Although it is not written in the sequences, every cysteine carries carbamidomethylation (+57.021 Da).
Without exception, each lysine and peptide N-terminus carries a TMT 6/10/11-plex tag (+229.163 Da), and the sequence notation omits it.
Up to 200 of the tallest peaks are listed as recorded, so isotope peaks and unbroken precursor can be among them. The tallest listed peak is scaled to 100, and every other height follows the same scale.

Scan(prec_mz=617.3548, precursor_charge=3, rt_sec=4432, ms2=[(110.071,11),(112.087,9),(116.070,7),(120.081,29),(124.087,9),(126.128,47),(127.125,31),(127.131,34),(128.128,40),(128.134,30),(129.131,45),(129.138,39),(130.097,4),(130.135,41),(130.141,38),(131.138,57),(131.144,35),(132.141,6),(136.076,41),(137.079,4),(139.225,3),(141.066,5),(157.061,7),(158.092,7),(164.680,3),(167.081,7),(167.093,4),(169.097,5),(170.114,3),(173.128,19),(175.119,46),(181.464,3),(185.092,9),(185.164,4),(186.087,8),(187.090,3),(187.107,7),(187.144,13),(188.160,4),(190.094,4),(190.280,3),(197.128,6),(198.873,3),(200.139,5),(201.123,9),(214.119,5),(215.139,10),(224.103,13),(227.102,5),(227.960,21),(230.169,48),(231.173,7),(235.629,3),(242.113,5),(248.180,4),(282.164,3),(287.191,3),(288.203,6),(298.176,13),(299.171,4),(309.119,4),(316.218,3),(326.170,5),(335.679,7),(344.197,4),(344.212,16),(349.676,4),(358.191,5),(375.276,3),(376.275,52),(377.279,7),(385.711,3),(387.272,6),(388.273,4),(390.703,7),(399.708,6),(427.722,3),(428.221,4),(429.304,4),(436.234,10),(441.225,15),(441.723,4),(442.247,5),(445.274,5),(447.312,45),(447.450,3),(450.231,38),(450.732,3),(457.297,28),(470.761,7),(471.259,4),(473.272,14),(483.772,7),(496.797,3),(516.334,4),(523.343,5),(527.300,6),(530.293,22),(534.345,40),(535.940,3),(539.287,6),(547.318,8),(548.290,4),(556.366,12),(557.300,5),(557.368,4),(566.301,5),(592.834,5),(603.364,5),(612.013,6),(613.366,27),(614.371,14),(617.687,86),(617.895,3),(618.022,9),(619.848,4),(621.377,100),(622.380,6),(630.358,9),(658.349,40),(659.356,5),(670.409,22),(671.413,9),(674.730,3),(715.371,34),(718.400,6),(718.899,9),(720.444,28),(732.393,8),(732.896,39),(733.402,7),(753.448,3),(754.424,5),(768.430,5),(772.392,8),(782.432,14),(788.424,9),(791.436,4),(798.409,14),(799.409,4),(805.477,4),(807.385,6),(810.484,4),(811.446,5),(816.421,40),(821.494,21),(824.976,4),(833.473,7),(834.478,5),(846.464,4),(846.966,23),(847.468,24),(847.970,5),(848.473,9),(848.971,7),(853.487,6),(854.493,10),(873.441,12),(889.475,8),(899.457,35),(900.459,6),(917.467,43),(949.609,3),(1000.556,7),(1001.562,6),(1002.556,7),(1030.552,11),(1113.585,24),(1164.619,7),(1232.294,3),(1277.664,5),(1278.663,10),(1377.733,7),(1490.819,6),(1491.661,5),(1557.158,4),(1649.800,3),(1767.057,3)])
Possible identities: {"NLVNYFTRPEVIR": 0.99}
Modifications: only the fixed ones
Chemical formula: C82[13C]4H137N22[15N]O22
Precursor error: +0.7 ppm
Matched intensity: 36%
Cleavages seen: 9 of 12
Species: Drosophila melanogaster
Residues the ladder does not order: F6-R8, P9-E10
Ion assignments:
y1	175.119
y2	288.203
y3	387.272
y5	613.366
b1	344.212
b2	457.297
b3	556.366
b4	670.409
b5	833.473
b10++	732.393
y1-NH3	158.092
y7-NH3	853.487
y8-NH3	1000.556
y10-NH3	1277.664
a1	316.218
a2	429.304
a5	805.477
immonium R-NH3	112.087
immonium F	120.081
immonium Y	136.076
cleaved tag	230.169
tag reporter	126.128
tag reporter	127.125
tag reporter	127.131
tag reporter	128.128
tag reporter	128.134
tag reporter	129.131
tag reporter	129.138
tag reporter	130.135
tag reporter	130.141
tag reporter	131.138
tag reporter	131.144
tag reporter M+1	132.141
immonium Y M+1	137.079
cleaved tag M+1	231.173
b3 M+1	557.368
y5 M+1	614.371
b4 M+1	671.413
b5 M+1	834.478
y8-NH3 M+1	1001.562

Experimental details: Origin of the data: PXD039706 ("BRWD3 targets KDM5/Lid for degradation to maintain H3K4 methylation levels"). Taxon: Drosophila melanogaster. The proteins were cleaved with trypsin. Data were collected with HCD fragmentation on Orbitrap Fusion.